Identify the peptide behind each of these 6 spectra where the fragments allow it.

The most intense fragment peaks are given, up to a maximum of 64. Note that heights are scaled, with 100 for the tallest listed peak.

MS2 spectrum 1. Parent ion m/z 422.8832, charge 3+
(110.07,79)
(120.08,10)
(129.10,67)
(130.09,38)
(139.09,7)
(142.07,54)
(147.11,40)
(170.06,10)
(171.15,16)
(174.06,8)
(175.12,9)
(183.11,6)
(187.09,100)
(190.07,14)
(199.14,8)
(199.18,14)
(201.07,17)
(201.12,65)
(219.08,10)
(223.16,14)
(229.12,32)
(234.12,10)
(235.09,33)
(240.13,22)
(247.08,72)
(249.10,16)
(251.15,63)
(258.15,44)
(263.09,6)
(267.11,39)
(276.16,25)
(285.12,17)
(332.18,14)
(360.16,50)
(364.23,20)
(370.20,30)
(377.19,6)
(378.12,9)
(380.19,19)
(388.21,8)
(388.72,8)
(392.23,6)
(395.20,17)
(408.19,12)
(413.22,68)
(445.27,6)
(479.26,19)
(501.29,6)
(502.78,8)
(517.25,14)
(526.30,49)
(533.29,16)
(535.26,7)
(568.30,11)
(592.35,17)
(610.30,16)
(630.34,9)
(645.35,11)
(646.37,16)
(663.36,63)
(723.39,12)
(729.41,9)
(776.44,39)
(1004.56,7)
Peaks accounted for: {"110.07": "immonium H", "129.10": "y1-H2O", "130.09": "y1-NH3", "147.11": "y1", "235.09": "a2", "258.15": "y2-H2O", "263.09": "b2", "276.16": "y2", "332.18": "y5^2+", "360.16": "int MDL", "364.23": "int LLH", "378.12": "b3", "380.19": "int LHE", "388.21": "int HLH", "388.72": "y6^2+", "395.20": "y3-H2O", "413.22": "y3", "445.27": "y7^2+", "479.26": "int DLLH", "501.29": "int LHLH", "502.78": "y8^2+", "517.25": "int HLHE", "526.30": "y4", "568.30": "y9^2+", "645.35": "y5-H2O", "663.36": "y5", "776.44": "y6", "1004.56": "y8"}
Call: MMDLLHLHEK, secure
Share of listed intensity explained: 50%; Source protein: Poly(A)-specific ribonuclease PNLDC1 (PNLDC1, Q8NA58); Location: 258-267

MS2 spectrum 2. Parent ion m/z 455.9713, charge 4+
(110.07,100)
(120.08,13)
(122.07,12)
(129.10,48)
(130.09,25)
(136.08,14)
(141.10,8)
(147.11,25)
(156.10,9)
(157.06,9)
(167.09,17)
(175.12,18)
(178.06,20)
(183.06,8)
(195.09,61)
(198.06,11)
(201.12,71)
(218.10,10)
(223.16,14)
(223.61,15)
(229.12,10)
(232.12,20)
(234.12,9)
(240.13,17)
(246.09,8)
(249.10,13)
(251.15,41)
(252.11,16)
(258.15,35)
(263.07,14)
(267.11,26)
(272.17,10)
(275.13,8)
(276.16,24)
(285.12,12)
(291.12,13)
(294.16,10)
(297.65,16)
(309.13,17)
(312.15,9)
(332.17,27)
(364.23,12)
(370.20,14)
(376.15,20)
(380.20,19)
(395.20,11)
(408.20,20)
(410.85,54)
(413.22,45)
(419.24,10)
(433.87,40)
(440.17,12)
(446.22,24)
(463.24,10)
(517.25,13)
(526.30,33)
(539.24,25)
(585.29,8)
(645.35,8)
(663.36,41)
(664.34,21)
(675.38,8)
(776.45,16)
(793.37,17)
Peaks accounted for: {"110.07": "immonium H", "129.10": "a2", "130.09": "y1-NH3", "147.11": "y1", "258.15": "y2-H2O", "276.16": "y2", "294.16": "b3", "309.13": "int GHN", "364.23": "int LLH", "376.15": "int M[Oxidation]DL", "380.20": "int LHE", "395.20": "y3-H2O", "408.20": "b4", "413.22": "y3", "440.17": "int GHNM", "517.25": "int HLHE", "526.30": "y4", "539.24": "b5", "645.35": "y5-H2O", "663.36": "y5", "776.45": "y6"}
Call: VGHNMMM[Oxidation]DLLHLHEK, uncertain or VGHNMM[Oxidation]MDLLHLHEK, uncertain
Positional isomers that this scan does not fully resolve.
Source protein: Poly(A)-specific ribonuclease PNLDC1 (PNLDC1, Q8NA58); Location: 253-267

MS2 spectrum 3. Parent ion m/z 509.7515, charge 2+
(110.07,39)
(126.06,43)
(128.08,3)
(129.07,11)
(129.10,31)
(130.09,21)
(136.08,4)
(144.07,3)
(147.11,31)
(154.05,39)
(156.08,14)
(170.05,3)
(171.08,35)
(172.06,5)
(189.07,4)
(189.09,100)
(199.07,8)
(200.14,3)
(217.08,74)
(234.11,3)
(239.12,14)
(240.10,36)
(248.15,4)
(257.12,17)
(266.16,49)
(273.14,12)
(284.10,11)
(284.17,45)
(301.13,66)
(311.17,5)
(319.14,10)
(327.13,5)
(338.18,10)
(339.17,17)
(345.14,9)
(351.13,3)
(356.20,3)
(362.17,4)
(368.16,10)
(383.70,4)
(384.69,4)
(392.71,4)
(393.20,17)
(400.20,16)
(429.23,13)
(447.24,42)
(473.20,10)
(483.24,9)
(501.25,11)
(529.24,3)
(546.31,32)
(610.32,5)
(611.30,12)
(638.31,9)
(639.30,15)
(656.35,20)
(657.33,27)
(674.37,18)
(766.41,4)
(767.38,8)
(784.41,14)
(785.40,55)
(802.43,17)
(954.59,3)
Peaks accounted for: {"110.07": "immonium H", "129.10": "y1-H2O", "130.09": "y1-NH3", "136.08": "immonium Y", "147.11": "y1", "189.09": "a2", "199.07": "b2-H2O", "217.08": "b2", "257.12": "int QQ", "266.16": "y2-H2O", "273.14": "int YH-CO", "284.17": "y2", "301.13": "int YH", "327.13": "b3-H2O", "345.14": "b3", "356.20": "int QQV", "393.20": "y6-NH3^2+", "400.20": "int VYH", "429.23": "y3-H2O", "447.24": "y3", "473.20": "b4", "546.31": "y4", "657.33": "y5-NH3", "674.37": "y5", "785.40": "y6-NH3", "802.43": "y6"}
Call: SEQQVYHK, secure
Share of listed intensity explained: 65%; Source protein: Poly(A)-specific ribonuclease PNLDC1 (PNLDC1, Q8NA58); Location: 434-441

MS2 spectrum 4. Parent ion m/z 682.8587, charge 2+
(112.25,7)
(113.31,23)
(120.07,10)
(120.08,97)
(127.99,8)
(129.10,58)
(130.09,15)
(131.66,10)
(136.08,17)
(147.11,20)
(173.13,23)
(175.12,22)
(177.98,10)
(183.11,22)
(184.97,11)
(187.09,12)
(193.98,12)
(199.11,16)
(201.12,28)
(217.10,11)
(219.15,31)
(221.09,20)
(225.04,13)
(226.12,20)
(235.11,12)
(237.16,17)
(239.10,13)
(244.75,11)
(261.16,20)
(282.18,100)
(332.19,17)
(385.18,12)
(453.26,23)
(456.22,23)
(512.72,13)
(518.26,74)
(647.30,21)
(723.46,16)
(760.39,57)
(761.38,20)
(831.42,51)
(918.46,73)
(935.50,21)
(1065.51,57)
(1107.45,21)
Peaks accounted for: {"120.08": "immonium F", "129.10": "y1-H2O", "130.09": "y1-NH3", "147.11": "y1", "173.13": "a2", "183.11": "b2-H2O", "201.12": "b2", "217.10": "int FS-H2O", "235.11": "int FS", "261.16": "y2", "282.18": "b3-H2O", "332.19": "y3", "518.26": "y5", "647.30": "y6", "760.39": "y7", "831.42": "y8", "918.46": "y9", "1065.51": "y10"}
Call: LSVFSAIEGEANK, secure
Share of listed intensity explained: 64%; Source protein: Poly(A)-specific ribonuclease PNLDC1 (PNLDC1, Q8NA58); Location: 60-72

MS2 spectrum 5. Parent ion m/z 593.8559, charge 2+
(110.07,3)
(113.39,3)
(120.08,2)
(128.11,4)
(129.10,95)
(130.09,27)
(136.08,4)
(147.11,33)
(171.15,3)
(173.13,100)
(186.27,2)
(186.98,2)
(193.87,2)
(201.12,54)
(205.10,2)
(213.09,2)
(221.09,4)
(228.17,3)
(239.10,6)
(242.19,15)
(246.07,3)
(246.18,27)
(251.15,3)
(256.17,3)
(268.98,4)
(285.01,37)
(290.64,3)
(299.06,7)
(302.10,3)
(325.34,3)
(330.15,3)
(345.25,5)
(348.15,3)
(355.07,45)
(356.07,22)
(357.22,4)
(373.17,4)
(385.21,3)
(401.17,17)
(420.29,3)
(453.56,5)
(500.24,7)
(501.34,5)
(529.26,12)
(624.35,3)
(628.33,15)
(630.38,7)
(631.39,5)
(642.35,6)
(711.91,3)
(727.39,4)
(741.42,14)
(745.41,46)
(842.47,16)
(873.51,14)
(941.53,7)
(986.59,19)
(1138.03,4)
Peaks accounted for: {"129.10": "y1-H2O", "130.09": "y1-NH3", "147.11": "y1", "173.13": "a2", "201.12": "b2", "228.17": "y2-H2O", "242.19": "int LK", "246.18": "y2", "256.17": "int GVV", "302.10": "int DEG", "345.25": "y3", "357.22": "int LKD", "373.17": "int KDE", "385.21": "int EGVV", "401.17": "int DEGV", "501.34": "y5", "630.38": "y6", "727.39": "y7-H2O", "745.41": "y7", "842.47": "b8", "873.51": "y8", "941.53": "b9", "986.59": "y9"}
Call: TVLKDEGVVVK, secure
Share of listed intensity explained: 67%; Source protein: Poly(A)-specific ribonuclease PNLDC1 (PNLDC1, Q8NA58); Location: 196-206

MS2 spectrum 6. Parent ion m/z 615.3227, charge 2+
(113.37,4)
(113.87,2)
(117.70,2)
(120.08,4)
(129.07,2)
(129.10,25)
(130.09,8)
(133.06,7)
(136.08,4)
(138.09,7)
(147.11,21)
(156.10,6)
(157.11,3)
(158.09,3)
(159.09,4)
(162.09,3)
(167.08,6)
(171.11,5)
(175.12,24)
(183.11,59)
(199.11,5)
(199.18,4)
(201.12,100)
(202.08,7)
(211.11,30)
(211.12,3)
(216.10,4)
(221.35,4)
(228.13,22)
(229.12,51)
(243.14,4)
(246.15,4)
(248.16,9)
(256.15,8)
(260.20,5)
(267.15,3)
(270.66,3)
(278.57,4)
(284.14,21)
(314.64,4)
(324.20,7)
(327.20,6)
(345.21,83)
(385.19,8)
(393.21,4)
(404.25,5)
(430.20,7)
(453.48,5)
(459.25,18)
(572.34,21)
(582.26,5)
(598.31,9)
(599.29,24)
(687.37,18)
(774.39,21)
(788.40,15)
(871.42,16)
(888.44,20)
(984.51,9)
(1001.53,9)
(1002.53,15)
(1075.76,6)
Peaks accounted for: {"129.10": "y1-H2O", "130.09": "y1-NH3", "147.11": "y1", "171.11": "int PT-CO", "199.11": "int PT", "201.12": "a2", "202.08": "int NS", "211.11": "b2-H2O", "228.13": "int LN", "229.12": "b2", "248.16": "y2", "324.20": "b3-H2O", "327.20": "y3-H2O", "345.21": "y3", "459.25": "y4", "572.34": "y5", "687.37": "y6", "774.39": "y7", "871.42": "y8-NH3", "888.44": "y8", "1001.53": "y9"}
Call: EVLNSDLNPTK, secure
Share of listed intensity explained: 61%; Source protein: Poly(A)-specific ribonuclease PNLDC1 (PNLDC1, Q8NA58); Location: 317-327

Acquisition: The material is from Homo sapiens. The experiment used HCD for fragmentation.